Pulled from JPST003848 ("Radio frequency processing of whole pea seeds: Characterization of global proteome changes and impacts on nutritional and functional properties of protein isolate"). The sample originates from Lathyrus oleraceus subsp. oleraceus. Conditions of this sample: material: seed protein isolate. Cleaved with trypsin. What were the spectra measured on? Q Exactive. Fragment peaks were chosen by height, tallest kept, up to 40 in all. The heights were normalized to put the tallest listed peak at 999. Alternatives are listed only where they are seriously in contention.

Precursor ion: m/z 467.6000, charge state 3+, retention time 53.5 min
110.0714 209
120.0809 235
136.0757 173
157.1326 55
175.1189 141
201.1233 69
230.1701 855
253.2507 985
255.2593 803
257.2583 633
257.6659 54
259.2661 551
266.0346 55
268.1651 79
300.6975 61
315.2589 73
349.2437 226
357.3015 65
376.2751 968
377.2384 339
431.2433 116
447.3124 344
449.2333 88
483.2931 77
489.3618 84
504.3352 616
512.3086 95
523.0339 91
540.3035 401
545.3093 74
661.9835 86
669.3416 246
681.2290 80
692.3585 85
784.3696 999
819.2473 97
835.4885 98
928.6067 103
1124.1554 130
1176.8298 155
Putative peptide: (+229.16)-FYEDLGAK(+229.16)
Match confidence: secure
Molecular formula: C60[13C]8H103N11[15N]2O18
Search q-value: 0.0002
Protein match: N-acetyltransferase domain-containing protein (KIW84_062917, A0A9D4W7K5)
Neutral mass: 1399.778 Da
Residues the ladder does not order: none
Ion assignments: F immonium 120.0809; Y immonium 136.0757; cleaved tag 230.1701; y4-NH3++ 300.6975; a1 349.2437; y1 376.2751; b1 377.2384; y6++ 431.2433; y2 447.3124; y3 504.3352; a2 512.3086; b2 540.3035; b3 669.3416; b4 784.3696